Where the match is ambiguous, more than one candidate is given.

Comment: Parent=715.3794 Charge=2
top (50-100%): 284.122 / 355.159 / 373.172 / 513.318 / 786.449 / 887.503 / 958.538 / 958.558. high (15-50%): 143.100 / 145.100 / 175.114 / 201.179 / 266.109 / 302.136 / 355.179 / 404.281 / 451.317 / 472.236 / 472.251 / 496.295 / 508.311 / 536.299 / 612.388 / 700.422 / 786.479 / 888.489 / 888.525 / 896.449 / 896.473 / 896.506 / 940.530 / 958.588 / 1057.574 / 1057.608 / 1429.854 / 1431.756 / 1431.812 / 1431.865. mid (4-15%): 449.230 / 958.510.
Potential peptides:
#1 [+42.0106]-ASTAVATSSVPAAVR (99%)
PTMs: acetylation on the N-terminus; Formula: C60H104N18O22; Calculated monoisotopic mass: 1428.7573 Da; Error: -9.1 ppm; Intensity explained: 48%; Backbone bonds with an ion: 7 of 14
Labelled peaks: b3-H2O (284.12) | b3 (302.14) | b4-H2O (355.16) | b4 (373.17) | b5 (472.24) | y5-NH3 (496.30) | y5 (513.32) | y6 (612.39) | y8 (786.45) | y9 (887.50) | y10-H2O (940.53) | y10 (958.54) | y11 (1057.61)

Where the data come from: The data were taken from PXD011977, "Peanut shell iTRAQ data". organism=Arachis hypogaea. Digestion: trypsin. Instrument = TripleTOF 5600.